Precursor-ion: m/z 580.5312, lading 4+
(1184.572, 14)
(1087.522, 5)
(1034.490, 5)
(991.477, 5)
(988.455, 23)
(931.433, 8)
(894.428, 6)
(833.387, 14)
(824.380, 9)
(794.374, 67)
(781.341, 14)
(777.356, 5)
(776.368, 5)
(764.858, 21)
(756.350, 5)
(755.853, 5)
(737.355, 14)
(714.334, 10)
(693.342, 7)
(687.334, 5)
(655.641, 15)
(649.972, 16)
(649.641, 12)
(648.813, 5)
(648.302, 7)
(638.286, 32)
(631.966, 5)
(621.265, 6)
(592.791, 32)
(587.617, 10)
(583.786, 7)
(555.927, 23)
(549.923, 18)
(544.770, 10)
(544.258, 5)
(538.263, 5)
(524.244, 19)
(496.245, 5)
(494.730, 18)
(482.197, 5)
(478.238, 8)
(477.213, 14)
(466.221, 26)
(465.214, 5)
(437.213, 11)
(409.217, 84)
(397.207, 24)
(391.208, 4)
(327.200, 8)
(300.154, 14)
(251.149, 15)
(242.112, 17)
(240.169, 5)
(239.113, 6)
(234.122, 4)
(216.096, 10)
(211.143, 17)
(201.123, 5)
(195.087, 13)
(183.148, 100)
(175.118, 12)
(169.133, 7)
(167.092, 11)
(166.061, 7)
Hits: {"SGPIADIHTNEPVGHGVNN[Deamidated]SFR": "99%"}
Intensity explained: 80%; Bond coverage: 16 of 21; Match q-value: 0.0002; From protein: Plastocyanin-like domain-containing protein (NITMOv2_3660, A0A0K2GHG0); Location: 984-1005; Order not fixed by the main ion series: S1-P3, D6-I7, N10-E11, S20-F21
Ions assigned:
(1184.572, 14) (y11)
(1087.522, 5) (y10)
(1034.490, 5) (unknown)
(991.477, 5) (unknown)
(988.455, 23) (y9)
(931.433, 8) (y8)
(894.428, 6) (unknown)
(833.387, 14) (y15 2+)
(824.380, 9) (y15-H2O 2+)
(794.374, 67) (y7)
(781.341, 14) (unknown)
(777.356, 5) (y7-NH3)
(776.368, 5) (y7-H2O)
(764.858, 21) (y14 2+)
(756.350, 5) (y14-NH3 2+)
(755.853, 5) (y14-H2O 2+)
(737.355, 14) (y6)
(714.334, 10) (y13 2+)
(693.342, 7) (y19 3+)
(687.334, 5) (unknown)
(655.641, 15) (y18 3+)
(649.972, 16) (unknown)
(649.641, 12) (unknown)
(648.813, 5) (unknown)
(648.302, 7) (y12-H2O 2+)
(638.286, 32) (y5)
(631.966, 5) (y17 3+)
(621.265, 6) (y5-NH3)
(592.791, 32) (y11 2+)
(587.617, 10) (unknown)
(583.786, 7) (y11-H2O 2+)
(555.927, 23) (y15 3+)
(549.923, 18) (unknown)
(544.770, 10) (unknown)
(544.258, 5) (unknown)
(538.263, 5) (unknown)
(524.244, 19) (y4)
(496.245, 5) (unknown)
(494.730, 18) (y9 2+)
(482.197, 5) (int. HTNE)
(478.238, 8) (unknown)
(477.213, 14) (unknown)
(466.221, 26) (y8 2+)
(465.214, 5) (unknown)
(437.213, 11) (int. ADIH)
(409.217, 84) (y3)
(397.207, 24) (int. PIAD)
(391.208, 4) (y3-H2O)
(327.200, 8) (unknown)
(300.154, 14) (int. IAD)
(251.149, 15) (int. IH)
(242.112, 17) (b3)
(240.169, 5) (unknown)
(239.113, 6) (int. HT)
(234.122, 4) (unknown)
(216.096, 10) (int. TN)
(211.143, 17) (int. PI)
(201.123, 5) (unknown)
(195.087, 13) (int. GH)
(183.148, 100) (int. PI-CO)
(175.118, 12) (y1)
(169.133, 7) (unknown)
(167.092, 11) (int. GH-CO)
(166.061, 7) (unknown)

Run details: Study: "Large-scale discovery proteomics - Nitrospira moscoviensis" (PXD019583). Sample: Nitrospira moscoviensis. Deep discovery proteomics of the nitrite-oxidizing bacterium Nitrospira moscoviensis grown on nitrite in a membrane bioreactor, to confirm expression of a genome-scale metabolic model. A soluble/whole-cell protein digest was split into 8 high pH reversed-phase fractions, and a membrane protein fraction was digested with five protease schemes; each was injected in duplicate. Conditions of this sample: run type: fraction series; strain: M-1; genome: NZ_CP011801.1; material: cells; medium: NOB mineral salts medium with nitrite; setting: membrane bioreactor, steady state; extract: soluble protein fraction, high pH reversed-phase fractionated; fraction: high pH fraction 3. Proteolysis was carried out with trypsin. MS/MS acquired on Q Exactive.